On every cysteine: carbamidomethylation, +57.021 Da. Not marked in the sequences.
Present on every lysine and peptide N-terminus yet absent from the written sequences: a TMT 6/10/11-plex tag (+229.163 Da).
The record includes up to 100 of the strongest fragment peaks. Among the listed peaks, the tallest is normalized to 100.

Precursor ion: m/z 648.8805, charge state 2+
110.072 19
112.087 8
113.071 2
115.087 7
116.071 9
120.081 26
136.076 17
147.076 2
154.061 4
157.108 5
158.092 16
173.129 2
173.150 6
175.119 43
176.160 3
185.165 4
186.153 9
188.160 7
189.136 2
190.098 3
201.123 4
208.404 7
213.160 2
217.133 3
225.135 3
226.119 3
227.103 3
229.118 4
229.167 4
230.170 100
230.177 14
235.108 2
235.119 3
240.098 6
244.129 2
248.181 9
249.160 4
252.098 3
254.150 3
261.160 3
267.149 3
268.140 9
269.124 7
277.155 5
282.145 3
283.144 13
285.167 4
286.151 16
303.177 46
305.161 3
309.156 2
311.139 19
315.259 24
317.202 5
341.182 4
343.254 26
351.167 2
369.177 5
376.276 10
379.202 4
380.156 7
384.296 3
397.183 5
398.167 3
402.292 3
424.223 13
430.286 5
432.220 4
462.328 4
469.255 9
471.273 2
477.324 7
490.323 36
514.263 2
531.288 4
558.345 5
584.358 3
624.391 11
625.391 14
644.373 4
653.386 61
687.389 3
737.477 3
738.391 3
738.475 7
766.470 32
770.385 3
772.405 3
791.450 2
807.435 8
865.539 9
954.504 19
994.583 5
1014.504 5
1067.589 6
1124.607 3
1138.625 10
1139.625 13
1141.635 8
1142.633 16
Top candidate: IFYIVEQR (99%)
Modifications: only the fixed ones | Error: +1.8 ppm | Matched intensity: 64% | Backbone bonds with an ion: 7 of 7 | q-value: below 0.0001 | Observed mass: 1295.746 Da
Fragment matches: 112.087 (imm. R-NH3), 120.081 (imm. F), 136.076 (imm. Y), 157.108 (y1-H2O), 158.092 (y1-NH3), 175.119 (y1), 185.165 (int(IV-CO)), 201.123 (int(VE-CO)), 213.160 (int(IV)), 229.118 (int(VE)), 230.170 (tag ion), 249.160 (int(YI-CO)), 277.155 (int(YI)), 283.144 (int(FY-CO)), 285.167 (y2-H2O), 286.151 (y2-NH3), 303.177 (y2), 311.139 (int(FY)), 315.259 (a1), 343.254 (b1), 424.223 (int(FYI)), 432.220 (y3), 462.328 (a2), 490.323 (b2), 514.263 (y4-NH3), 531.288 (y4), 625.391 (a3), 644.373 (y5), 653.386 (b3), 738.475 (a4), 766.470 (b4), 807.435 (y6), 865.539 (b5), 954.504 (y7), 994.583 (b6)

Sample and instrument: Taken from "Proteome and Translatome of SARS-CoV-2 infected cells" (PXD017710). The sample is from Homo sapiens. The sample: run type: fraction series; material: cells; fraction: 6. The proteins were cleaved with trypsin. Acquisition: HCD on Q Exactive HF.